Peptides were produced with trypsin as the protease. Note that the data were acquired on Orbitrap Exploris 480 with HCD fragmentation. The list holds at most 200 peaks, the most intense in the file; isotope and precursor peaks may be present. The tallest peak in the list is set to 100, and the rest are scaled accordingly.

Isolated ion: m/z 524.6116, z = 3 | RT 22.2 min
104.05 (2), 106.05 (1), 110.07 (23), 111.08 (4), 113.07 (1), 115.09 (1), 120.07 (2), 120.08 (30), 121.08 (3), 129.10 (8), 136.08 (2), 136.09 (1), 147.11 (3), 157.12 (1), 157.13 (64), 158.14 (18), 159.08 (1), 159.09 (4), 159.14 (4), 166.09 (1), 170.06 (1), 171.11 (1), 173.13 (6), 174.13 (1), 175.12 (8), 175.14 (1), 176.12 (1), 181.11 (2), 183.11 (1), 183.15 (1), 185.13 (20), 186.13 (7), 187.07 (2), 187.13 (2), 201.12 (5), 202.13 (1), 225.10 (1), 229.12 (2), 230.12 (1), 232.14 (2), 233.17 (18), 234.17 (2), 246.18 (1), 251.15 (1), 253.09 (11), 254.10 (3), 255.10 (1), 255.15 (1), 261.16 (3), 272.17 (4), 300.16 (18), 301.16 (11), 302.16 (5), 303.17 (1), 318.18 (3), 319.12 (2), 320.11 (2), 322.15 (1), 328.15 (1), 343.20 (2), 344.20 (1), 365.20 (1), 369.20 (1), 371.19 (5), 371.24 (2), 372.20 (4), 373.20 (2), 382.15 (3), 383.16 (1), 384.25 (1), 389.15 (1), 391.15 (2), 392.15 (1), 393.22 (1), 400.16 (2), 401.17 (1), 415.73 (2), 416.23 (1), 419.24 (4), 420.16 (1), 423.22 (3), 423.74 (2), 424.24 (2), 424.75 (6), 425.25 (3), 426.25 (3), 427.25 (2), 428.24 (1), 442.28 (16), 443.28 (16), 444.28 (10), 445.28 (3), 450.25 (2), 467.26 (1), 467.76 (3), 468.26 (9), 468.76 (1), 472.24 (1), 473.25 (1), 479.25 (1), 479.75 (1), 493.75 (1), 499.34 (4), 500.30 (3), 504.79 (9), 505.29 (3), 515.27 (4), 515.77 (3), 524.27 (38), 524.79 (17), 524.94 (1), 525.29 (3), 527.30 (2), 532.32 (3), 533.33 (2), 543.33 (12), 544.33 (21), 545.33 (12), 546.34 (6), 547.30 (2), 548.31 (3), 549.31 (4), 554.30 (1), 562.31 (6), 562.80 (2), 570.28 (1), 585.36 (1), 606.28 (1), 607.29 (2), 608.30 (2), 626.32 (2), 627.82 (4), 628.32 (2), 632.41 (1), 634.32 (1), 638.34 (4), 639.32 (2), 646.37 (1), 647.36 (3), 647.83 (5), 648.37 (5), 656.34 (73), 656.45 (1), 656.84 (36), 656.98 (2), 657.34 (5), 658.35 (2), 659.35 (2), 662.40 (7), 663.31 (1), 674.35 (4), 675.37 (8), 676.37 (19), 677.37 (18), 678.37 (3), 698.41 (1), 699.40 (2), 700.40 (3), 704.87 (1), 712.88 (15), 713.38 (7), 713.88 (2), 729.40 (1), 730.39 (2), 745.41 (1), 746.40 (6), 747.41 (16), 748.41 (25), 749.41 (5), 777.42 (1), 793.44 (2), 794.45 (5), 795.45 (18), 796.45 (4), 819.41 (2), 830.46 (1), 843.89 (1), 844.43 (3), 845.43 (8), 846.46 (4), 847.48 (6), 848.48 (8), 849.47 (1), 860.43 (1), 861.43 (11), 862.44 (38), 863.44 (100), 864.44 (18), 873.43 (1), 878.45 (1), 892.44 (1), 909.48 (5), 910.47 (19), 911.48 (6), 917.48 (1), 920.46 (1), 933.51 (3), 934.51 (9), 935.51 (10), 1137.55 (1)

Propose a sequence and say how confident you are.
1) FLGMDITRPTHGAR - 99%

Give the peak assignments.
mz,ion
656.34,y12^2+
656.84,y12^2+ iso1
120.08,Imm-F
110.07,Imm-H
233.17,a2
712.88,y13^2+
504.79,y9^2+
175.12,y1
713.38,y13^2+ iso1
562.31,y10^2+
657.34,y12^2+ iso2
647.83,y12-NH3^2+
638.34,y6
111.08,Imm-H iso1
627.82,y11^2+
423.22,y4-NH3
121.08,Imm-F iso1
318.18,b3
261.16,b2
713.88,y13^2+ iso2
626.32,b11-H2O^2+
104.05,Imm-M
628.32,y11^2+ iso1
234.17,a2 iso1
878.45,y8-NH3
777.42,y7-NH3
176.12,y1 iso1
Apparently also in the isolation window: ISWYKVPR (2+, m/z 524.81): b2 201.12, y2 272.17, y3 371.24, y5 662.40, b5 678.37, y6 848.48, y7 935.51